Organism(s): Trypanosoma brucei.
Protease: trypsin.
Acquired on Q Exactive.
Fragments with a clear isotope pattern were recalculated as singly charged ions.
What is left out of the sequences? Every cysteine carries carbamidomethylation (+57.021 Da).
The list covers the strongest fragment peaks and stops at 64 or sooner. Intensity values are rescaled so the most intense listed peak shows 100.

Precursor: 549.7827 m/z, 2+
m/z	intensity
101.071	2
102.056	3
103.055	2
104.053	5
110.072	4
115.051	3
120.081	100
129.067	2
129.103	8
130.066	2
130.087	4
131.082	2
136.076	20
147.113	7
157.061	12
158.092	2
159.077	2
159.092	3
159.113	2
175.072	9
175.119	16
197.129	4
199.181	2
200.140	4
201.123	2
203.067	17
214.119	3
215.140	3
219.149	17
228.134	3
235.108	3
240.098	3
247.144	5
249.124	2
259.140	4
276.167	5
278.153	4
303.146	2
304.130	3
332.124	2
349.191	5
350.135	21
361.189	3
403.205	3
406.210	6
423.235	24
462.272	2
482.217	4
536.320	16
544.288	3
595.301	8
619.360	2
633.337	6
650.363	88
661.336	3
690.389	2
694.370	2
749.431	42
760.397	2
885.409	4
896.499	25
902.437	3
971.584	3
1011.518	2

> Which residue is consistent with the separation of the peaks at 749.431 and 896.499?
Taking the difference yields 147.068, in agreement with phenylalanine (F), residue mass 147.068.

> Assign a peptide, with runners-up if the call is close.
{"SDFVNIFTR": 0.99}

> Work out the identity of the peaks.
175.119 y1
276.167 y2
423.235 y3
536.320 y4
650.363 y5
749.431 y6
896.499 y7
1011.518 y8
203.067 b2
350.135 b3
158.092 y1-NH3
259.140 y2-NH3
406.210 y3-NH3
633.337 y5-NH3
332.124 b3-H2O
175.072 a2
200.140 int NI-CO
214.119 int VN
219.149 int FV-CO
228.134 int NI
247.144 int FV
249.124 int FT
361.189 int FVN
120.081 immonium F